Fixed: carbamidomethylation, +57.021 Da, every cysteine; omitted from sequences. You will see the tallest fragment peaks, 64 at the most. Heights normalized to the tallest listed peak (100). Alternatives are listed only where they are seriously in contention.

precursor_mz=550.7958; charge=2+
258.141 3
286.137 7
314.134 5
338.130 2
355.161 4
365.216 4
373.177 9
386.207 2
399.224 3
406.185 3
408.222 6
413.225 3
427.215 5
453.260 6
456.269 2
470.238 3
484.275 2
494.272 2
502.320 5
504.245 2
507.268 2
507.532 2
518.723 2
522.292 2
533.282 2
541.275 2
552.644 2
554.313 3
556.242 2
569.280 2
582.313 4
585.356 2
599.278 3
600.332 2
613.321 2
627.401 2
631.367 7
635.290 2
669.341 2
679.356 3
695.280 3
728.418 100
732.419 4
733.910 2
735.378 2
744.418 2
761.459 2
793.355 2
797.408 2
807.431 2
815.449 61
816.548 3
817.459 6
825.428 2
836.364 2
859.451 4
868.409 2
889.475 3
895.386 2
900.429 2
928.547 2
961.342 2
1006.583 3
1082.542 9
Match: DGLSPEILEK (confidence 0.99)
Modifications: none | Molecular formula: C48H81N11O18 | Calculated monoisotopic mass: 1099.5761 Da | Explained intensity: 65% | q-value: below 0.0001 | Taxon: Flavobacterium johnsoniae | Measured neutral mass: 1099.577 Da
Fragment matches:
m/z 502.320: y4
m/z 631.367: y5
m/z 728.418: y6
m/z 815.449: y7
m/z 408.222: y7^2
m/z 928.547: y8
m/z 286.137: b3
m/z 373.177: b4
m/z 599.278: b6
m/z 825.428: b8
m/z 399.224: y7-18^2
m/z 484.275: y9-18^2
m/z 355.161: b4-18
m/z 807.431: b8-18
m/z 258.141: a3
m/z 314.134: internal SPE
m/z 427.215: internal LSPE
m/z 582.313: internal PEILE

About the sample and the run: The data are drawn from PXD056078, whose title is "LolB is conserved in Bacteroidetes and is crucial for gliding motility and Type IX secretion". The sample was prepared from Flavobacterium johnsoniae. Peptides were generated by digestion with trypsin. Instrument = timsTOF Pro.